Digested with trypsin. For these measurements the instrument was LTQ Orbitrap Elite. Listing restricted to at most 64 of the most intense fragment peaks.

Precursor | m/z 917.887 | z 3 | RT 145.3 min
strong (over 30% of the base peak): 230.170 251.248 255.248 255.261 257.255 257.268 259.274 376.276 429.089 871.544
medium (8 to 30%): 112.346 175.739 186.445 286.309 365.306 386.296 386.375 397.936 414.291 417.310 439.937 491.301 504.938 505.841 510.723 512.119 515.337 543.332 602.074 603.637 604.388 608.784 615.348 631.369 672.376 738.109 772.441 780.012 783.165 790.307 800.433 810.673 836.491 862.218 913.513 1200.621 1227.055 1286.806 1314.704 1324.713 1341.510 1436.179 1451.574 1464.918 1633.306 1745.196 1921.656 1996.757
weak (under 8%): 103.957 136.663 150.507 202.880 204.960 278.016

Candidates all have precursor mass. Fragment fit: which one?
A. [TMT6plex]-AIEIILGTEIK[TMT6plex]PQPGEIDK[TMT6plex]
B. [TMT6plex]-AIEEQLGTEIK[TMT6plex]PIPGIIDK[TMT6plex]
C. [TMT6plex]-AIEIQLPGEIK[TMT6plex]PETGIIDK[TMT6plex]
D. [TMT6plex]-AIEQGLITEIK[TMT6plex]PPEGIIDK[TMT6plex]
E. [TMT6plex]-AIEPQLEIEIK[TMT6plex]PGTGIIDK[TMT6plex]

B fits best.

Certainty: 0.99
Fragment assignments:
| m/z | ion |
|---|---|
| 230.170 | whole tag |
| 376.276 | y1 |
| 386.296 | a2 |
| 414.291 | b2 |
| 491.301 | y2 |
| 515.337 | a3 |
| 543.332 | b3 |
| 604.388 | y3 |
| 672.376 | b4 |
| 772.441 | a5 |
| 800.433 | b5 |
| 871.544 | y6 |
| 913.513 | b6 |
| 1200.621 | b9 |